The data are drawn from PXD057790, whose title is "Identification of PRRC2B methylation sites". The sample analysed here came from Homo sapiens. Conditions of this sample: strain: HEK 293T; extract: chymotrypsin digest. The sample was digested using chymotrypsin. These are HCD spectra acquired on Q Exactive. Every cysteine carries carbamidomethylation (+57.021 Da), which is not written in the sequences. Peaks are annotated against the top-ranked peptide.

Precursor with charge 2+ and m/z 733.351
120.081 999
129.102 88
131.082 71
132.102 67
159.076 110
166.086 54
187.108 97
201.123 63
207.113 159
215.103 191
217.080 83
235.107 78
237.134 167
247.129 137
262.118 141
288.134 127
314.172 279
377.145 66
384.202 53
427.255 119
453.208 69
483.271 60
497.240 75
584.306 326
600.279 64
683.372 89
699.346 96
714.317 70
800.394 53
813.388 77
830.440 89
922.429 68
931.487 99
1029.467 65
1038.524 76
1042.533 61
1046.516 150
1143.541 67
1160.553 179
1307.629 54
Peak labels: 120.081 is imm. F, 131.082 is a2+, 132.102 is y1+, 159.076 is b2+, 201.123 is int VT, 207.113 is int SF-CO, 217.080 is int DT, 235.107 is int SF, 237.134 is int VH, 247.129 is y2+, 262.118 is int FN, 288.134 is b3-H2O+, 377.145 is int FND, 384.202 is int FVH, 453.208 is int HVTD, 483.271 is int FVHV, 584.306 is y5+, 683.372 is y6+, 830.440 is y7+, 931.487 is y8+, 1046.516 is y9+, 1143.541 is y10-NH3+, 1160.553 is y10+, 1307.629 is y11+
Top hit: ASFNDTFVHVTDL - 99%
Mods: none
Formula: C66H96N16O22
Calculated mass: 1464.6885 Da
Share of listed intensity explained: 70%
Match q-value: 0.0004
Source protein: Small ribosomal subunit protein uS11 (RPS14, P62263)
Taxon: Homo sapiens
Measured neutral mass: 1464.687 Da